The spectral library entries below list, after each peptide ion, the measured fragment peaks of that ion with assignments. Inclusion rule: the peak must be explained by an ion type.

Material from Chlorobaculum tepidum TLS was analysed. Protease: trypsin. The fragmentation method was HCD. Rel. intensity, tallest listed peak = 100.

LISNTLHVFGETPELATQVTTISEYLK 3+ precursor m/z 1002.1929
185.13	14	int. LA
199.11	41	int. TP
199.18	65	a2
201.12	12	int. IS
217.08	16	int. SE
227.10	100	int. PE
227.17	20	b2
230.11	35	int. TQ
243.13	13	int. EL
260.20	30	y2
328.15	13	int. ETP
329.18	10	int. NTL
340.19	50	int. PEL
380.14	23	int. SEY
411.22	19	b4-NH3
423.26	27	y3
441.23	9	int. TPEL
493.23	10	int. ISEY
511.29	13	b5-H2O
552.30	23	y4
639.33	53	y5
751.44	10	a7
752.42	28	y6
769.90	16	b14^2
779.44	42	b7
853.47	37	y7
878.51	56	b8
954.51	86	y8
1025.57	31	b9
1053.58	68	y9
1082.60	18	b10
1164.62	12	y10-NH3
1165.62	12	y10-NH3 M+1
1181.63	21	y10
1211.64	42	b11
1282.68	25	y11
1284.69	20	a12
1294.68	36	b12-H2O
1312.68	59	b12
1353.72	23	y12
1466.79	10	y13
1538.79	29	b14
1539.79	36	b14 M+1
Certainty: highly likely, 90%

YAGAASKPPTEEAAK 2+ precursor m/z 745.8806
200.10	14	int. AGA
201.12	4	y2-NH3
207.11	18	a2
218.15	8	y2
235.11	15	b2
271.14	9	int. AGAA
287.14	5	int. GAAS
287.17	4	int. ASK
289.19	6	y3
292.13	21	b3
296.16	4	int. PPT
335.17	8	a4
363.17	6	b4
406.21	6	a5
425.20	8	int. PPTE
434.20	8	b5
554.25	13	int. PPTEE
625.28	8	int. PPTEEA
628.83	4	y13^2
824.41	9	y8-H2O
842.42	100	y8
970.52	6	y9
1057.56	9	y10
1128.59	8	y11
1129.59	8	y11 M+1
1256.64	5	y13
Certainty: almost certain, 99%

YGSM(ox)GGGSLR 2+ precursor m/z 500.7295
193.10	12	a2
205.06	5	int. M(ox)G
221.09	27	b2
235.07	5	int. SM(ox)
271.18	3	y2-NH3
288.20	5	y2
290.11	10	b3-H2O
308.12	11	b3
315.17	16	y7-CH4SO^2
338.66	2	y7-NH3^2
347.17	7	y7^2
358.69	7	y8-CH4SO^2
375.23	2	y3
381.68	2	y8-H2O^2
390.69	4	y8^2
410.19	5	y9-H2O^2
432.26	10	y4
468.73	2	precursor-CH4SO^2
489.28	27	y5
491.72	2	precursor-H2O^2
528.29	2	y6-H2O
529.27	4	y6-NH3
546.30	100	y6
629.34	18	y7-CH4SO
693.33	10	y7
716.37	21	y8-CH4SO
773.39	47	y9-CH4SO
780.37	7	y8
819.38	3	y9-H2O
837.39	20	y9
Certainty: almost certain, 99%

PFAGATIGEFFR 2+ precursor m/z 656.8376
191.12	5	int. FA-CO
197.13	4	int. TI-H2O
215.14	11	int. TI
217.13	88	a2
219.11	6	int. FA
245.13	34	b2
316.17	13	b3
373.19	5	b4
469.26	11	y3
768.40	15	y6
869.45	25	y7
940.49	16	y8
997.51	66	y9
1050.54	8	y10-H2O
1068.55	100	y10
1215.62	35	y11
Certainty: almost certain, 99%